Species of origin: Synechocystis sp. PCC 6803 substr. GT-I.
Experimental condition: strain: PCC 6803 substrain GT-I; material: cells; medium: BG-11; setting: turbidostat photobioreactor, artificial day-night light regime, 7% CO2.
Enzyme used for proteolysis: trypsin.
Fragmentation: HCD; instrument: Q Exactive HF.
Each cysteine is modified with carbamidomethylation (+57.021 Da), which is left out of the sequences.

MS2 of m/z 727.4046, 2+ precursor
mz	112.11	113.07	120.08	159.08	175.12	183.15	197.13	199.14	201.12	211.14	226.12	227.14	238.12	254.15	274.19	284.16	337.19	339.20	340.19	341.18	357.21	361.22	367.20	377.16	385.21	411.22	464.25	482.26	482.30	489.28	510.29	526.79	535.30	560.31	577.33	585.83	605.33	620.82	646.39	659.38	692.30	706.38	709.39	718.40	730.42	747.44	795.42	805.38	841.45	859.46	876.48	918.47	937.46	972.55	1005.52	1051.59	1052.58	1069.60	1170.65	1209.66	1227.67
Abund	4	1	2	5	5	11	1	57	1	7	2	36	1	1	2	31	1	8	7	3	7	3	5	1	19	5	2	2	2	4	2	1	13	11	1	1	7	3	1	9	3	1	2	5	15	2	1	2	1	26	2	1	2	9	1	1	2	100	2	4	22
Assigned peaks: 159.08 internal GT, 175.12 y1, 183.15 internal PI-CO, 199.14 a2, 211.14 internal PI, 227.14 b2, 274.19 y2, 284.16 b3, 340.19 internal PIE, 357.21 a4, 361.22 y3, 367.20 b4-H2O, 385.21 b4, 411.22 internal PIEA, 464.25 b5-H2O, 482.26 b5, 489.28 y4, 510.29 internal PIEAV, 526.79 y10-NH3 2+, 535.30 y10 2+, 560.31 y5, 577.33 b6-H2O, 585.83 y11 2+, 605.33 y12-H2O 2+, 659.38 y6, 706.38 b7-H2O, 718.40 prec-H2O 2+, 730.42 y7, 795.42 b8, 841.45 y8-H2O, 859.46 y8, 876.48 b9-H2O, 972.55 y9, 1051.59 y10-H2O, 1052.58 y10-NH3, 1069.60 y10, 1170.65 y11, 1209.66 y12-H2O, 1227.67 y12
Assignment: [Delta:H(2)C(2)]-SLGTPIEAVAQSVR
Conf.: 0.70
Alternative assignments: none of these [0.30]
Precursor neutral mass: 1452.795 Da